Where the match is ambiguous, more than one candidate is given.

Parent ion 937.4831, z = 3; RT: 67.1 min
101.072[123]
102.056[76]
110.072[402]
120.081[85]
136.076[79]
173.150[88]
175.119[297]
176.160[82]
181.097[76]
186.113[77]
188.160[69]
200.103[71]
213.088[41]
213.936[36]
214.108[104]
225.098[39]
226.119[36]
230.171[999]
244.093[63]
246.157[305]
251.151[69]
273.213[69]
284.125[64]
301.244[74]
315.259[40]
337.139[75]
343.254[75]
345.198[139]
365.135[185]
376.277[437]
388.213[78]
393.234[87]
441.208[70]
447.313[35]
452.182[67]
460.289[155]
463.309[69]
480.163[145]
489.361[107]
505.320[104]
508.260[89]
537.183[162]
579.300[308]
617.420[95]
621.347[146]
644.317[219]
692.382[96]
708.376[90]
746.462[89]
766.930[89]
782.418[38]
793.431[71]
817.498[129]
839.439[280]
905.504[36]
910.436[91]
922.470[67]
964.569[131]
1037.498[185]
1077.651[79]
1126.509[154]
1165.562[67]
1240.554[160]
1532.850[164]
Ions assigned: [(376.277, "y1 +K[+229.1629]"), (489.361, "y2 +L"), (617.420, "y3 +Q"), (746.462, "y4 +E"), (817.498, "y5 +A"), (964.569, "y6 +F"), (1077.651, "y7 +L"), (345.198, "b1 +[+229.1629]-D"), (508.260, "b2 +Y"), (621.347, "b3 +L"), (708.376, "b4 +S"), (910.436, "b6 +SD"), (1126.509, "b8 +TD"), (1240.554, "b9 +N"), (101.072, "imm. Q"), (102.056, "imm. E"), (110.072, "imm. H"), (120.081, "imm. F"), (136.076, "imm. Y"), (230.171, "tag ion")]
Peptide: [+229.1629]-DYLSSDTDNPTASHLFAEQLK[+229.1629]
P(correct): 99%
Other possibilities: none
Elemental formula: C118[13C]8H194N28[15N]2O42 | Monoisotopic mass: 2809.4176 Da | Precursor mass error: +3.5 ppm | Share of listed intensity explained: 44% | From protein: Unconventional myosin-Ig (Myo1g, Q5SUA5) | Precursor neutral mass: 2809.427 Da | Order taken from the database: S5-D6, T7-D8, P10-H14

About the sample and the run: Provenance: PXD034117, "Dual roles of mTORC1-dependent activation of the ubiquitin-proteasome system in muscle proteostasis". The sample was obtained from Mus musculus. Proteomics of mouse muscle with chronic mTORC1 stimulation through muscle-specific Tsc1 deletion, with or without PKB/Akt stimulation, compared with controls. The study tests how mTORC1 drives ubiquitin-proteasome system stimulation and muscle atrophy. Conditions of this sample: material: skeletal muscle. Proteins were digested with trypsin. Data acquired on Q Exactive HF.